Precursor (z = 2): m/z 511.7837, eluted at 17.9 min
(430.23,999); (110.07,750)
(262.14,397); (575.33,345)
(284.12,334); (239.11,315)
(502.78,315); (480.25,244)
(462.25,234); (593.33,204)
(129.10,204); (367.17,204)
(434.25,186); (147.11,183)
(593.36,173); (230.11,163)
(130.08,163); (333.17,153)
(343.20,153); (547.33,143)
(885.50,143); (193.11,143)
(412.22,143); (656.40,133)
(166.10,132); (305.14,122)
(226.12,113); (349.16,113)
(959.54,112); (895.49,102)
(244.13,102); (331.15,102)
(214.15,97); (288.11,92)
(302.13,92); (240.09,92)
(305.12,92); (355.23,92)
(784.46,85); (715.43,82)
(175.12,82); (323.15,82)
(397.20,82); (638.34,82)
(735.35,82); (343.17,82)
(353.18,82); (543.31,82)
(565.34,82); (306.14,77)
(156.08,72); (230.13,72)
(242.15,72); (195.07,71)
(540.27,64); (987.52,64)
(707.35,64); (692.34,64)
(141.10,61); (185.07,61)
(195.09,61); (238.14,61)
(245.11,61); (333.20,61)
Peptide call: HTQLLPADK [0.99]
Error: -2.7 ppm | Backbone bonds with an ion: 8 of 8 | Source protein: Intraflagellar transport protein 172 homolog (Ift172, Q6VH22) | Position in protein: 1567-1575 | Precursor neutral mass: 1021.553 Da
Fragment annotation:
147.11 y1
262.14 y2
333.17 y3
430.23 y4
543.31 y5
656.40 y6
784.46 y7
885.50 y8
239.11 b2
367.17 b3
480.25 b4
593.33 b5
129.10 y1-H2O
130.08 y1-NH3
244.13 y2-H2O
245.11 y2-NH3
412.22 y4-H2O
434.25 y8-H2O++
349.16 b3-H2O
462.25 b4-H2O
575.33 b5-H2O
565.34 a5
502.78 prec-H2O++
230.11 int TQ
284.12 int PAD
343.20 int TQL
355.23 int QLL
110.07 imm H

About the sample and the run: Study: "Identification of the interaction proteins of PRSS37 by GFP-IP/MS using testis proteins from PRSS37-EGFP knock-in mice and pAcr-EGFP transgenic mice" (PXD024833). Organism of origin: Mus musculus. Testis lysates immunoprecipitated with anti-GFP mAb magnetic beads; SDS elution, TCA precipitation, reduction/alkylation, trypsin digestion; nanoLC C18 90 min gradient on TripleTOF 5600, IDA mode. Proteolytic enzyme: trypsin. The peptides were measured on TripleTOF 5600.